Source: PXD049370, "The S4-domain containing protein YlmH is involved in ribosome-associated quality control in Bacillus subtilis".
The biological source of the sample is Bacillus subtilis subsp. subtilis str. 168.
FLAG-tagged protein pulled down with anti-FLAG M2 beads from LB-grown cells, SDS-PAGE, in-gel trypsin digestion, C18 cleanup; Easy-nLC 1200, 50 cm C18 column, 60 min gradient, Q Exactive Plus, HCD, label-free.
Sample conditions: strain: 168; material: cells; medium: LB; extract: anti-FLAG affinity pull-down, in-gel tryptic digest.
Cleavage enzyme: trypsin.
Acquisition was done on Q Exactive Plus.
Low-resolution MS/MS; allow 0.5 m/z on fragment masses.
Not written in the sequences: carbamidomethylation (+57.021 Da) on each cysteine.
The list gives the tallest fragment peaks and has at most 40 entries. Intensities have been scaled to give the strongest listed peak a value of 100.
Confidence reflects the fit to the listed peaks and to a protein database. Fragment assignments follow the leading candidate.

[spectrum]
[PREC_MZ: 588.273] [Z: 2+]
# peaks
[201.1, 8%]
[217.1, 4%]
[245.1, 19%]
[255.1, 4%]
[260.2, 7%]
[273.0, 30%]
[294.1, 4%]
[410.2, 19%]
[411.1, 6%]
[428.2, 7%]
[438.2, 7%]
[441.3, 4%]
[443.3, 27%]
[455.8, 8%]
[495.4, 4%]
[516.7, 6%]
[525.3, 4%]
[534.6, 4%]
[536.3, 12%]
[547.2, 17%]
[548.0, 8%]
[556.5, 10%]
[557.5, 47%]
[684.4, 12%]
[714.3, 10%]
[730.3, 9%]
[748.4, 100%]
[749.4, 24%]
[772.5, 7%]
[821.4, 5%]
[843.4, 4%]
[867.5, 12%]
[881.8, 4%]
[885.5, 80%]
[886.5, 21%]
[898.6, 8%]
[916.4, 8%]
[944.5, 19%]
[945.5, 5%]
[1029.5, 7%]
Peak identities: 260.2: y2, 536.3: y4, 748.4: y6, 885.5: y7, 443.3: y7++, 516.7: y8++, 428.2: b3, 525.3: b4, 916.4: b7, 1029.5: b8, 730.3: y6-H2O, 867.5: y7-H2O, 410.2: b3-H2O, 411.1: b3-H2O isotope, 749.4: y6 isotope, 886.5: y7 isotope
Sequences that fit:
1. [+42.0106]-TFHPDM[+15.9949]EIK 80%
2. none of these 20%
Observed mass: 1174.531 Da